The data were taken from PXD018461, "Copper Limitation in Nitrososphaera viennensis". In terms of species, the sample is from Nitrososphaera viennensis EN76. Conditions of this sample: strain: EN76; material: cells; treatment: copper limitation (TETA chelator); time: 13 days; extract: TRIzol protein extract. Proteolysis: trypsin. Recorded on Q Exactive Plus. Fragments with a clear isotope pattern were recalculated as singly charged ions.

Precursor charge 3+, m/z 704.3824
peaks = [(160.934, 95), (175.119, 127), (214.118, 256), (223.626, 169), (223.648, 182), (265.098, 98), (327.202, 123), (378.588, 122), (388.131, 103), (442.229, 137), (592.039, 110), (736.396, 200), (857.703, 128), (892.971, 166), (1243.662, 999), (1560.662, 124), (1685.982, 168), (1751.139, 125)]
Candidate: (+43.01)-GIIDVVIDPMETRPMIIR
Estimated confidence: 40%
Neutral mass: 2110.125 Da
Annotated peaks: 1243.662 [y10]; 214.118 [b2]; 736.396 [y12++]; 892.971 [y15++]; 442.229 [b4]; 175.119 [y1]; 327.202 [b3]